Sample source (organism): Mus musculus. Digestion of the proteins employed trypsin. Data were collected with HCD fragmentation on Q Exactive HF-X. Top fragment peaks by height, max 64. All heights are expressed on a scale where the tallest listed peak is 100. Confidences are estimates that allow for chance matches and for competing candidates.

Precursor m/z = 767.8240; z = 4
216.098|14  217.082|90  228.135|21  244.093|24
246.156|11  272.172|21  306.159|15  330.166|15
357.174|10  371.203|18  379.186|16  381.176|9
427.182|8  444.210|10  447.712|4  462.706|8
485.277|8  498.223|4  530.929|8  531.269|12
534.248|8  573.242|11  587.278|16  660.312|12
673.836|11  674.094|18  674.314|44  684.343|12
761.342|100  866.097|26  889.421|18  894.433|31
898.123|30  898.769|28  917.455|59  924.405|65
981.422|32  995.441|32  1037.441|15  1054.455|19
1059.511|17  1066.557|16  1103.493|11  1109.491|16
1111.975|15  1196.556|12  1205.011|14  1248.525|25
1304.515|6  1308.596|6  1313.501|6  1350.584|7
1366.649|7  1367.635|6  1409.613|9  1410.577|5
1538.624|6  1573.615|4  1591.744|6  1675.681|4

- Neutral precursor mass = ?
  3067.267 Da, i.e. (m/z − 1.00728) × 4.

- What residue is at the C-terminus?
  Lysine, K.

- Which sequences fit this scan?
  SELNESGEDFGEVHENWNAYSSSEHSK
How sure: 0.99
Next best: none

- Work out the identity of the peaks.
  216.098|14 [internal-NE-CO]  217.082|90 [b2]  228.135|21 [internal-LN]  244.093|24 [internal-NE]
246.156|11 [?]  272.172|21 [?]  306.159|15 [?]  330.166|15 [b3]
357.174|10 [internal-ELN]  371.203|18 [y3]  379.186|16 [?]  381.176|9 [y7++]
427.182|8 [b4-NH3]  444.210|10 [b4]  447.712|4 [?]  462.706|8 [y8++]
485.277|8 [?]  498.223|4 [y9++]  530.929|8 [?]  531.269|12 [?]
534.248|8 [?]  573.242|11 [b5]  587.278|16 [y5]  660.312|12 [?]
673.836|11 [?]  674.094|18 [?]  674.314|44 [y6]  684.343|12 [?]
761.342|100 [y7]  866.097|26 [?]  889.421|18 [?]  894.433|31 [?]
898.123|30 [?]  898.769|28 [?]  917.455|59 [?]  924.405|65 [y8]
981.422|32 [?]  995.441|32 [y9]  1037.441|15 [b18++]  1054.455|19 [y18++]
1059.511|17 [?]  1066.557|16 [?]  1103.493|11 [?]  1109.491|16 [y10]
1111.975|15 [y19++]  1196.556|12 [?]  1205.011|14 [y21++]  1248.525|25 [y22++]
1304.515|6 [y23-NH3++]  1308.596|6 [?]  1313.501|6 [?]  1350.584|7 [?]
1366.649|7 [?]  1367.635|6 [?]  1409.613|9 [y12]  1410.577|5 [?]
1538.624|6 [y13]  1573.615|4 [?]  1591.744|6 [?]  1675.681|4 [y14]